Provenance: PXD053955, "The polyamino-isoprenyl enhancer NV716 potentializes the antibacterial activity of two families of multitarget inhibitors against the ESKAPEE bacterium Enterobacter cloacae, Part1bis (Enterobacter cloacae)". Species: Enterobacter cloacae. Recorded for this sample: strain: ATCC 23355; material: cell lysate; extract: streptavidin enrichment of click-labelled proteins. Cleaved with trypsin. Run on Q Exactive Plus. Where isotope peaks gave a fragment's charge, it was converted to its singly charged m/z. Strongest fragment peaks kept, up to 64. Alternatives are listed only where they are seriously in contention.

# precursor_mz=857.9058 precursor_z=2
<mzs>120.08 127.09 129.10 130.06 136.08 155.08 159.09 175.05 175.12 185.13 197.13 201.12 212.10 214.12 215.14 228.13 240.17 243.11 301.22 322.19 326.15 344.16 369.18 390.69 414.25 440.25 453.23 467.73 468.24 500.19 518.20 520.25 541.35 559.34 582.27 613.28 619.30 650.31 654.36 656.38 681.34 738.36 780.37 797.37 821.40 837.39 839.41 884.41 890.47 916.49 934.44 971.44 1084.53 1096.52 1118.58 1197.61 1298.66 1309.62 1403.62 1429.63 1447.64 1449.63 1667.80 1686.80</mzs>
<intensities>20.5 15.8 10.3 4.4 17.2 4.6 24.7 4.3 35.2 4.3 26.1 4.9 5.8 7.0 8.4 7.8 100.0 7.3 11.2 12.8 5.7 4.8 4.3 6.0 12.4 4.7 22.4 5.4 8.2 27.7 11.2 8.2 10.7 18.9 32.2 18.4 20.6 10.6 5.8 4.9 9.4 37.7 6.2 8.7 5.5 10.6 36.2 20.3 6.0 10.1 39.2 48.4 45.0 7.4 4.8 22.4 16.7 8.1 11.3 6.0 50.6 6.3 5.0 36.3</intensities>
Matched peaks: 175.12 -> y1, 650.31 -> y6, 797.37 -> y7, 884.41 -> y8, 971.44 -> y9, 1084.53 -> y10, 1197.61 -> y11, 1298.66 -> y12, 175.05 -> b1, 518.20 -> b4, 500.19 -> b4-H2O, 613.28 -> b5-H2O, 326.15 -> internal NQT-H2O, 344.16 -> internal NQT, 120.08 -> immonium F
Potential peptides:
  [+43.0058]-MNQTLLSSFGTSTER (90%)
Modified residues: carbamylation on the N-terminus
Chemical formula: C70H115N21O27S
Monoisotopic mass: 1713.7992 Da
Explained intensity: 29%
Bond coverage: 9 of 14
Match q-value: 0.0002
From protein: 3,4-dihydroxy-2-butanone 4-phosphate synthase (ribB, A0A7H8UCU2)
Protein's organism: Enterobacter cloacae
Residues the ladder does not order: N2-Q3, G10-E14